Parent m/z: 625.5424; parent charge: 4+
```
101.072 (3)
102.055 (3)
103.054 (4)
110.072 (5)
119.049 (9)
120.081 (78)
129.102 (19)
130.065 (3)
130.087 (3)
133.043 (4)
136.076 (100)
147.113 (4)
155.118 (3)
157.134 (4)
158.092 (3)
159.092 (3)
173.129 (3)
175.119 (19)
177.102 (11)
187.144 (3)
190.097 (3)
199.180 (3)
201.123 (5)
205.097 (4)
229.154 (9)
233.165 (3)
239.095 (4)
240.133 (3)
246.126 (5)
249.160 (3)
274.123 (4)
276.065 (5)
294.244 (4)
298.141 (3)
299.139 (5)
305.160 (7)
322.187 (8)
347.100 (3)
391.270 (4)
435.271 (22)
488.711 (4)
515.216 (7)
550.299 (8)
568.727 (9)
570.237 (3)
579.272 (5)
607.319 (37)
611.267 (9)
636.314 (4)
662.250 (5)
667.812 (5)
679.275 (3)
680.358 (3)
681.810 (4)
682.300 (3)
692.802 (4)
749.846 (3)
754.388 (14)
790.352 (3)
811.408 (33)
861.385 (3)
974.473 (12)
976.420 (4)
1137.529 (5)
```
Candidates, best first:
* AGRDDM[+15.9949]KADC[+57.0215]ILYYGFGDIFR: 99%
Intensity explained: 73%; Bond coverage: 15 of 20; Protein: ATP-dependent DNA helicase Q1 (RECQL, P46063); Protein positions: 405-425; Species: Homo sapiens; Measured neutral mass: 2498.140 Da; Stretches of unproven order: A1-D5
Identified fragments:
a2 101.072
immonium F 120.081
immonium C(cam) 133.043
immonium Y 136.076
y1-NH3 158.092
y1 175.119
int GF-CO 177.102
int GF 205.097
int C[+57.0215]I-CO 246.126
int C[+57.0215]I 274.123
int DC[+57.0215] 276.065
y2-NH3 305.160
y2 322.187
int ADC[+57.0215] 347.100
y3 435.271
b9 2+ 488.711
b5 515.216
y4 550.299
b10 2+ 568.727
y5 607.319
b6 662.250
b12 2+ 681.810
y6 754.388
b7 790.352
y7 811.408
b8 861.385
y8 974.473
b9 976.420
y9 1137.529

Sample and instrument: The specimen is from Homo sapiens. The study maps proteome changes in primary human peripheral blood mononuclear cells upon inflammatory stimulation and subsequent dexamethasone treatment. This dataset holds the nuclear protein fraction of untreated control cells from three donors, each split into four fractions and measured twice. Recorded for this sample: material: peripheral blood mononuclear cells; treatment: untreated control; extract: nuclear proteins; method: Q Exactive LC-MS/MS. The digestion used trypsin. Frag. method: HCD.